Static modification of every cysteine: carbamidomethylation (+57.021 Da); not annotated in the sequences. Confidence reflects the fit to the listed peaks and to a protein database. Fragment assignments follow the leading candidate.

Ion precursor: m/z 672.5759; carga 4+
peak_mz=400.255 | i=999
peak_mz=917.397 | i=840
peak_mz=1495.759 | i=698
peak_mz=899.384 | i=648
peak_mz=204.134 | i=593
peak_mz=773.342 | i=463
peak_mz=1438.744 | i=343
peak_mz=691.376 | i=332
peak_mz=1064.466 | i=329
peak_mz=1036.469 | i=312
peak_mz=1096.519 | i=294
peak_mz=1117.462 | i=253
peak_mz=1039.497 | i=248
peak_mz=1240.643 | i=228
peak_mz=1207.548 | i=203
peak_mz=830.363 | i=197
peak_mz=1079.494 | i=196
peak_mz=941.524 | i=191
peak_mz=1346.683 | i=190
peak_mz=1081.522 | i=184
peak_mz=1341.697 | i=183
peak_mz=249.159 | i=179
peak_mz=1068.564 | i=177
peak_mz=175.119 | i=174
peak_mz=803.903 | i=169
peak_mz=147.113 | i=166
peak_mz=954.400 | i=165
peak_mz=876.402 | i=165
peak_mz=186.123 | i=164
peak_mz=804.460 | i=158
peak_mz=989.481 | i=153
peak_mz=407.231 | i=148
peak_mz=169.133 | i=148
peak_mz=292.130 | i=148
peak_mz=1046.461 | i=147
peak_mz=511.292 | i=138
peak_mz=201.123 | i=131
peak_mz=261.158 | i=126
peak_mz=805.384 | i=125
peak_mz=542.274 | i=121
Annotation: 147.113 = y1+ +K, 204.134 = y2+ +G, 400.255 = y4+ +PV, 691.376 = y6+ +YQ, 804.460 = y7+ +I, 941.524 = y8+ +H, 1240.643 = y11+ +GNQ, 1341.697 = y12+ +T, 1438.744 = y13+ +P, 1495.759 = y14+ +G, 773.342 = b7+, 830.363 = b8+ +G, 917.397 = b9+ +S, 1064.466 = b10+ +F, 186.123 = y2-H2O+, 511.292 = y5-NH3+, 803.903 = y15-NH3++, 899.384 = b9-H2O+, 1046.461 = b10-H2O+, 1036.469 = a10+, 201.123 = SI internal, 292.130 = YQ internal, 542.274 = QHIY internal
Peptide candidates:
1) GSIDREDGSFQGPTGNQHIYQPVGK - confident, 99%
Chemical formula: C115H175N35O40
Calculated mass: 2686.2736 Da
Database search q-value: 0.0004
Measured neutral mass: 2686.274 Da
Order not fixed by the main ion series: G1-D7, G15-Q17, Y20-Q21, P22-V23

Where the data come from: Material from Cricetulus griseus was analysed. Proteolytic enzyme: trypsin. Instrument for these spectra: Q Exactive HF. The peak lists were processed by MaxQuant, which moves fragments of known charge to their 1+ m/z.